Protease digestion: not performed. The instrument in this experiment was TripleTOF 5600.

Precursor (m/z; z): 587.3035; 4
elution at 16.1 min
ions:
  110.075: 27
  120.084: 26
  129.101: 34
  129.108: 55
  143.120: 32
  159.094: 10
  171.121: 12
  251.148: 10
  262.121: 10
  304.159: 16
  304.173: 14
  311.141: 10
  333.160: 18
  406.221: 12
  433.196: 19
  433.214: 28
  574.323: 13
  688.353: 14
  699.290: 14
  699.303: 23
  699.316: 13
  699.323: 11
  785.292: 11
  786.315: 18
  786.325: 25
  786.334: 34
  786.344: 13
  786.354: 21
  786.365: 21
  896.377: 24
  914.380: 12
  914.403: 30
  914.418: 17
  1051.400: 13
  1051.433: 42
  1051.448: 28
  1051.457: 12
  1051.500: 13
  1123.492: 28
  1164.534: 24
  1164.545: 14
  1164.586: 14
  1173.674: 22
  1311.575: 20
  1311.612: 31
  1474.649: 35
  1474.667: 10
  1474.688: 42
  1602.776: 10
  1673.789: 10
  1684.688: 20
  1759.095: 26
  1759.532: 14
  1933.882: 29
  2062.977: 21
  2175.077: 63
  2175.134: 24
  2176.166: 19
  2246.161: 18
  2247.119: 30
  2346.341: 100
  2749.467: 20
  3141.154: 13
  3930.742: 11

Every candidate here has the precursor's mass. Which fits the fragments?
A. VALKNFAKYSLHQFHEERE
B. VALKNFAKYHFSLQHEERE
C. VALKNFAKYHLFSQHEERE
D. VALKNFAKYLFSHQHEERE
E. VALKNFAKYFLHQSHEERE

VALKNFAKYFLHQSHEERE, choice E. Matches (b and y ions) = 10 for A, 10 for B, 11 for C, 11 for D and 14 for E.

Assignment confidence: 99%
Assigned peaks:
143.120 a2+
304.159 y2+
433.196 y3+
688.353 y16+++
699.303 y5+
786.334 y6+
896.377 y7-H2O+
914.403 y7+
1051.457 y8+
1164.534 y9+
1311.612 y10+
1474.667 y11+
1602.776 y12+
1673.789 y13+
2062.977 y16+
2247.119 y18+